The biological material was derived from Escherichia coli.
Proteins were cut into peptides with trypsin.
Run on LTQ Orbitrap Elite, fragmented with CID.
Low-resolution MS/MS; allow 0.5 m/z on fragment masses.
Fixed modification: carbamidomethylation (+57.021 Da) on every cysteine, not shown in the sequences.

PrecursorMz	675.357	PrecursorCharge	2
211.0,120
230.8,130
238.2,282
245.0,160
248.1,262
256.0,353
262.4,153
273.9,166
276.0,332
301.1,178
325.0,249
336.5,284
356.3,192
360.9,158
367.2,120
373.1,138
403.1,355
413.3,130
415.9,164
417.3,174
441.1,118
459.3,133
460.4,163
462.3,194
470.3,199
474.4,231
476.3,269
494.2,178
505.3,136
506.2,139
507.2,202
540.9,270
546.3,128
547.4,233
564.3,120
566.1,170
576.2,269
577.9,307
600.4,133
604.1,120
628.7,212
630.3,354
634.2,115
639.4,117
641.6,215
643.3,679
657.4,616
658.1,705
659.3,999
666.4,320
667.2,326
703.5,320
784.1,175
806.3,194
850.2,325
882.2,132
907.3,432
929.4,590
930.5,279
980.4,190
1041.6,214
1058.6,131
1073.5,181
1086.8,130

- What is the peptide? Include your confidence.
  DGTM(+15.99)PEKLTLTK
Match confidence: 99%

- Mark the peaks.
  [(248.1, "y2"), (256.0, "b3-H2O"), (273.9, "b3"), (403.1, "b4-H2O"), (462.3, "y4"), (666.4, "prec-H2O++"), (667.2, "prec-NH3++"), (703.5, "y6"), (929.4, "y8"), (930.5, "y8 isotope"), (1058.6, "y9-H2O")]

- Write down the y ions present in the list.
  y2, y4, y6 and y8.

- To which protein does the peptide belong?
  Galactofuranose-binding protein YtfQ (ytfQ, P39325), residues 286 to 297.

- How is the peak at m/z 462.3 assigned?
  The peak at m/z 462.3 is y4: the last 4 residues (TLTK), charge 1+.

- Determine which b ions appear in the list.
  b3.